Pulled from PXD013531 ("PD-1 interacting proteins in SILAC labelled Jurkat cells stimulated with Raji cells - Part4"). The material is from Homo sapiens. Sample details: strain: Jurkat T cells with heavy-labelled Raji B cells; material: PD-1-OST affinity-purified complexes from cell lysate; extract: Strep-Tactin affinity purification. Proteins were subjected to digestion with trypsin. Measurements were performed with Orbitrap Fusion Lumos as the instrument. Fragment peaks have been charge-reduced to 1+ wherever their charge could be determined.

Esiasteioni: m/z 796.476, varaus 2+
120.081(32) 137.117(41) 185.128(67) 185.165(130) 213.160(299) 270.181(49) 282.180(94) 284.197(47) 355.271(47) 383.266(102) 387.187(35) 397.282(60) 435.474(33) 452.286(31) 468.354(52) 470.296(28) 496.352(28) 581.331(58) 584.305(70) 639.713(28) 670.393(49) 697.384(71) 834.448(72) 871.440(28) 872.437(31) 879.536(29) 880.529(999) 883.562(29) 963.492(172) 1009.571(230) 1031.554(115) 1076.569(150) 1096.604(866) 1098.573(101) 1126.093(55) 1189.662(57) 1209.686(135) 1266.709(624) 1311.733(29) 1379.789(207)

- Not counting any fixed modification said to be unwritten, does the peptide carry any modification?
  Yes, the peptide carries a heavy SILAC label on R14.

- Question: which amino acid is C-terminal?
  Arginine, written R.

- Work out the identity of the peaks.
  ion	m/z
imm. F	120.081
y1	185.128
a2	185.165
b2	213.160
y2	282.180
internal LLG	284.197
a4	355.271
b4	383.266
internal GLSE	387.187
internal LLGL	397.282
a5	468.354
b5	496.352
y5	670.393
y7	880.529
y8	1009.571
y9	1096.604
y10	1209.686
y11	1266.709
y12	1379.789

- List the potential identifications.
  VLLGLSEPIFQLPR[Label:13C(6)15N(4)]
Match confidence: very strong
Next best: none in contention

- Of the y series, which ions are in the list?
  y1, y2, y5, y7, y8, y9, y10, y11 and y12.

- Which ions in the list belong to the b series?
  b2, b4 and b5.

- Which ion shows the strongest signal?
  The m/z 880.529 peak is y7, meaning the last 7 residues (PIFQLPR), charge 1+.

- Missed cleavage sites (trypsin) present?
  Count: 0.